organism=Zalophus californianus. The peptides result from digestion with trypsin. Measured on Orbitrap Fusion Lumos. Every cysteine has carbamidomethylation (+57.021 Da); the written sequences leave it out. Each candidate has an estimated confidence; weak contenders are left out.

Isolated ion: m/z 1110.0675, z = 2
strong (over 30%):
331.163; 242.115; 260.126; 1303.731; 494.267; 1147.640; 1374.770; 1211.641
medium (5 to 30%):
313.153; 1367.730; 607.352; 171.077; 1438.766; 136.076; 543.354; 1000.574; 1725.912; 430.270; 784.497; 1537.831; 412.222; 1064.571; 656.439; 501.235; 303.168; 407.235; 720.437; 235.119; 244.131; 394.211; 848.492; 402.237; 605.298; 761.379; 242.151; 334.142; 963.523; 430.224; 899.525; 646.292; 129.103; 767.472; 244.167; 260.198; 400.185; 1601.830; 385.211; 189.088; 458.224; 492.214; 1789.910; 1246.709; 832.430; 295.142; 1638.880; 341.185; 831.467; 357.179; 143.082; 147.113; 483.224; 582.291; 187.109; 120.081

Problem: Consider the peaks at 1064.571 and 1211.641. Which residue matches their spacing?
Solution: The gap amounts to 147.070; the matching residue is phenylalanine (F) at residue mass 147.068.

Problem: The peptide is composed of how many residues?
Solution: 21 residues long.

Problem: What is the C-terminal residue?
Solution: Residue: lysine (K).

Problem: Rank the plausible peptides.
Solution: STAAVSTYAGVFTDQLLSM(+15.99)LK - 99%

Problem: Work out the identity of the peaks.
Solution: 120.081 imm. F, 129.103 y1-H2O+, 136.076 imm. Y, 143.082 AA internal, 147.113 y1+, 171.077 b2-H2O+, 187.109 VS internal, 189.088 b2+, 242.115 b3-H2O+, 242.151 QL internal, 244.131 TAA internal, 260.126 b3+, 260.198 y2+, 303.168 a4+, 313.153 b4-H2O+, 331.163 b4+, 357.179 DQL internal, 407.235 y3+, 412.222 b5-H2O+, 430.270 y4-CH4SO+, 458.224 TDQL internal, 492.214 FTDQ internal, 494.267 y4+, 543.354 y5-CH4SO+, 607.352 y5+, 656.439 y6-CH4SO+, 720.437 y6+, 784.497 y7-CH4SO+, 831.467 y7-NH3+, 848.492 y7+, 899.525 y8-CH4SO+, 963.523 y8+, 1000.574 y9-CH4SO+, 1064.571 y9+, 1147.640 y10-CH4SO+, 1211.641 y10+, 1246.709 y11-CH4SO+, 1303.731 y12-CH4SO+, 1367.730 y12+, 1374.770 y13-CH4SO+, 1438.766 y13+, 1537.831 y14-CH4SO+, 1601.830 y14+, 1638.880 y15-CH4SO+, 1725.912 y16-CH4SO+, 1789.910 y16+

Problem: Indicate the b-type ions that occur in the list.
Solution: b2, b3 and b4.